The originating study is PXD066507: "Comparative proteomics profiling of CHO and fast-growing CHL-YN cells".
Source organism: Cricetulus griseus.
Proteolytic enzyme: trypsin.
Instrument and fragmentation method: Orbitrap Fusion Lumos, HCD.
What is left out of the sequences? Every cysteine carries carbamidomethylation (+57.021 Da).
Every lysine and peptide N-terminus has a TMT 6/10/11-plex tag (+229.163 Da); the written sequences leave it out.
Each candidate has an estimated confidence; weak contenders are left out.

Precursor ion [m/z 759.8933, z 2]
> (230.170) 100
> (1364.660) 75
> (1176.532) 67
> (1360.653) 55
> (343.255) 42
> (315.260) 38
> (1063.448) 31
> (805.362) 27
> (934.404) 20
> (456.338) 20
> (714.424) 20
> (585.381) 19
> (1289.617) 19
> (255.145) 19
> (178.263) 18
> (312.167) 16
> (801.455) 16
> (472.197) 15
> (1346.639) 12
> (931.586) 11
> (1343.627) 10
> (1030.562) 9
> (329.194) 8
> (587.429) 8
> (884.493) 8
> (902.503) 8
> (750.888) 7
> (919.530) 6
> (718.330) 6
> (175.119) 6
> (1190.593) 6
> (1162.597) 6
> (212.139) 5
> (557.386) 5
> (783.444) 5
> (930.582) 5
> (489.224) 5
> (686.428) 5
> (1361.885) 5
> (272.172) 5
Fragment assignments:
y1 175.119
y2 272.172
y3 329.194
y4 489.224
y6 718.330
y7 805.362
y8 934.404
y9 1063.448
y10 1176.532
b1 343.255
b2 456.338
b3 585.381
b4 714.424
b5 801.455
b6 902.503
b7 1030.562
b8 1190.593
y2-17 255.145
y3-17 312.167
y4-17 472.197
b5-18 783.444
b6-18 884.493
a1 315.260
a3 557.386
a4 686.428
a8 1162.597
precursor-18^2 750.888
whole tag 230.170
Proposed sequence: IIEESTQCGPR (99%)
Chemical formula: C60[13C]4H108N17[15N]O22S
Calculated monoisotopic mass: 1517.7711 Da
Matched intensity: 70%
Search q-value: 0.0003
Observed mass: 1517.772 Da
Order taken from the database: none